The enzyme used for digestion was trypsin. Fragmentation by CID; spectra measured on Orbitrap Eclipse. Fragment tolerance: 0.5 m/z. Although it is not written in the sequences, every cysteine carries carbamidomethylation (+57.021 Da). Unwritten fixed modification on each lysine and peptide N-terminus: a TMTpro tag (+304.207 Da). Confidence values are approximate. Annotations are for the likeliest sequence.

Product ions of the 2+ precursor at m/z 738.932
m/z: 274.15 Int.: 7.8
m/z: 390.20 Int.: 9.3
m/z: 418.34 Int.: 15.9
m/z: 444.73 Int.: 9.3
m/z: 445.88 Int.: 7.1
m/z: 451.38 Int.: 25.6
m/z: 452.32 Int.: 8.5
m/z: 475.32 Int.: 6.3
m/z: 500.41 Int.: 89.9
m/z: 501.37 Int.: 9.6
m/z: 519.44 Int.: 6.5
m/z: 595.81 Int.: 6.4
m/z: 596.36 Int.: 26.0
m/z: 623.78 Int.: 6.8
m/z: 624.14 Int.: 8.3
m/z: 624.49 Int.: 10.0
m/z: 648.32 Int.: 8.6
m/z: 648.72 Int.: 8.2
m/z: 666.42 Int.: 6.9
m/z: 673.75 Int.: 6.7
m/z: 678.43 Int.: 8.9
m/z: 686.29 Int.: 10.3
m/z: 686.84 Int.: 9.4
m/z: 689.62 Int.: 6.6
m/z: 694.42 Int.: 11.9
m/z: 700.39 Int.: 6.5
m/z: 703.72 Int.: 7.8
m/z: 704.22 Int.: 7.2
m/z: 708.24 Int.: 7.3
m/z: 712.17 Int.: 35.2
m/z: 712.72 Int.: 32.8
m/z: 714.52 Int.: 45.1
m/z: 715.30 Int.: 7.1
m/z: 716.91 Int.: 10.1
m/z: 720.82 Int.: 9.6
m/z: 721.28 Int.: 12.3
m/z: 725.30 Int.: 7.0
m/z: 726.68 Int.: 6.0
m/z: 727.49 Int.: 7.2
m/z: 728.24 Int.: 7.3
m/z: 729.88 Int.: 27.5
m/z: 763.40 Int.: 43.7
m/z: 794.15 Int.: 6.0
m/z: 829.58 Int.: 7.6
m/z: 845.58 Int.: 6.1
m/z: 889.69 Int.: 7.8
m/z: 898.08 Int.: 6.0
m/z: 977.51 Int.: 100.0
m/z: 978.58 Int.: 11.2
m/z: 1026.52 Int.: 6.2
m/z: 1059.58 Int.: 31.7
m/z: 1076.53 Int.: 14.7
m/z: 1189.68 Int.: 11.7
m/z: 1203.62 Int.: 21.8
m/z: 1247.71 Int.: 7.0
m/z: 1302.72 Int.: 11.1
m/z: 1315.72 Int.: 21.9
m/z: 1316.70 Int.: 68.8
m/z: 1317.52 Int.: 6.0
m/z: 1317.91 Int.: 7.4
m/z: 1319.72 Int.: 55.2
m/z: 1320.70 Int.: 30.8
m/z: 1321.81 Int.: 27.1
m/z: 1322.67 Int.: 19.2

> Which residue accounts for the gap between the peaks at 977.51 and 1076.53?
Between the peaks lies a gap of 99.02, matching valine (V), for which the residue mass is 99.07.

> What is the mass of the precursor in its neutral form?
Using (m/z − 1.00728) × 2, the mass is 1475.849 Da.

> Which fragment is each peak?
m/z 390.20: a1
m/z 418.34: b1
m/z 500.41: y4
m/z 519.44: b2
m/z 648.32: b3
m/z 714.52: y6
m/z 729.88: precursor-H2O^2
m/z 763.40: b4
m/z 829.58: y7
m/z 977.51: b6
m/z 978.58: b6 M+1
m/z 1059.58: y9
m/z 1076.53: b7
m/z 1189.68: b8
m/z 1302.72: b9

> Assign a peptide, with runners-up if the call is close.
LTEDVDVLLR, firm